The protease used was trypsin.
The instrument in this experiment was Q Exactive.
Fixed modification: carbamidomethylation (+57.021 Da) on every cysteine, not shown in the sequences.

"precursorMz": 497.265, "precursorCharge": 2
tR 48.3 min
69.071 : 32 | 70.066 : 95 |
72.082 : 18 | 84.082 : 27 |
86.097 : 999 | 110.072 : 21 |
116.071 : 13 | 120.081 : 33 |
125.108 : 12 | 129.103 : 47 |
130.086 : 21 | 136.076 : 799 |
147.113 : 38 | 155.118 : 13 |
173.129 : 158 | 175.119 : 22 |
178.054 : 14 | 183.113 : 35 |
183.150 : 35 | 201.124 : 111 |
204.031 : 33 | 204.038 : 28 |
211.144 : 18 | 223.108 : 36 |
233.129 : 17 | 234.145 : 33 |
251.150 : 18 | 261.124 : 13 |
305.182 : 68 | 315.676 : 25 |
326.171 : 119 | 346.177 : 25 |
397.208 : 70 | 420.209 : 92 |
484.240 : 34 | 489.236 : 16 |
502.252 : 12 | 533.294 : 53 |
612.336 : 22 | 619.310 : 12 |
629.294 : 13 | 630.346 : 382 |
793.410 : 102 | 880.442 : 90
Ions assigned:
y1 +K: 147.113
y2 +S: 234.145
y3 +A: 305.182
y4 +D: 420.209
y5 +L: 533.294
y6 +P: 630.346
y6++: 315.676
y7 +Y: 793.410
y7++: 397.208
y8 +S: 880.442
b2 +IS: 201.124
y1-H2O: 129.103
y1-NH3: 130.086
y6-H2O: 612.336
b2-H2O: 183.113
b3-H2O: 346.177
a2: 173.129
PL-CO internal: 183.150
PL internal: 211.144
YP-CO internal: 233.129
YP internal: 261.124
PLD internal: 326.171
PLDAS internal: 484.240
YPLD internal: 489.236
imm P: 70.066
imm K-NH3: 84.082
imm L/I: 86.097
imm Y: 136.076
Possible identities:
* ISYPLDASK (99%)
Mods: none; Share of listed intensity explained: 91%; Bonds covered: 8 of 8; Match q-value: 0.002; Order not fixed by the main ion series: none